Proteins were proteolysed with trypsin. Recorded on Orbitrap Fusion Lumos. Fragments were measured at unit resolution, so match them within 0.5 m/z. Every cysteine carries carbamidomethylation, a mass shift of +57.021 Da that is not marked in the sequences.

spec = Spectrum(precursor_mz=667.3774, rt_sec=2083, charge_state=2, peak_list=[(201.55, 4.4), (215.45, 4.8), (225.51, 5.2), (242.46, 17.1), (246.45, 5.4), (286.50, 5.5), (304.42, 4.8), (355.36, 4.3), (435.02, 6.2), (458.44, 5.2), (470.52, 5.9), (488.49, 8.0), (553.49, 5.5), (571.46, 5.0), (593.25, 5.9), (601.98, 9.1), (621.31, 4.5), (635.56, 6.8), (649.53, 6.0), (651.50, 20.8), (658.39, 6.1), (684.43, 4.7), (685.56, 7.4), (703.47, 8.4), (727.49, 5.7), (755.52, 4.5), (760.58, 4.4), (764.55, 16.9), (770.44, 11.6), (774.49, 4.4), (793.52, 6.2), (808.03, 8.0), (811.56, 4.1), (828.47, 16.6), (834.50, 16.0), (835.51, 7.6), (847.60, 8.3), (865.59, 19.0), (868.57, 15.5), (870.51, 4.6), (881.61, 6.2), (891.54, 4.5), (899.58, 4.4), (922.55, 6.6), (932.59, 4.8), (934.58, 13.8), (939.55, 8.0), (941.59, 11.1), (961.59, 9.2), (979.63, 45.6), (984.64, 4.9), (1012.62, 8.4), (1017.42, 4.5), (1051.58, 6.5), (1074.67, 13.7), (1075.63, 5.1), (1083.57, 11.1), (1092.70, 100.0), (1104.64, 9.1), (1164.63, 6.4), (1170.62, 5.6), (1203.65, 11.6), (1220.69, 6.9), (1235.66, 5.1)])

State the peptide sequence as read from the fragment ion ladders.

In neutral form, the 2+ precursor at m/z 667.3774 has a mass of 1332.740 Da.

Starting from water plus a proton (19.018), the y series reads from the C-terminus:
y(n) 488.49: +469.47 = a gap, not read here
y(n) 651.50: +163.01 = Y
y(n) 764.55: +113.05 = L/I
y(n) 865.59: +101.04 = T
y(n) 979.63: +114.04 = N
y(n) 1092.70: +113.07 = L/I
y(n) 1220.69: +127.99 = K/Q
MH+ - last y ion: 113.06 = L/I

Sequence with mass gaps: L(K/Q)LNTLY<gap 469.47>. I and L are not distinguished.

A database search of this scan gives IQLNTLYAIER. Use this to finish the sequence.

469.47: AIER, 469.265 by calculation
The peptide's calculated mass is 1332.740 Da.

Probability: 99%
Peak assignments: b3 at 355.36; y4 at 488.49; b5-NH3 at 553.49; y10-H2O²⁺ at 601.98; y5 at 651.50; y6 at 764.55; b7-H2O at 828.47; y7-H2O at 847.60; y7 at 865.59; b8-H2O at 899.58; y8-H2O at 961.59; y8 at 979.63; b9-H2O at 1012.62; y9-H2O at 1074.67; y9 at 1092.70; y10-NH3 at 1203.65; y10 at 1220.69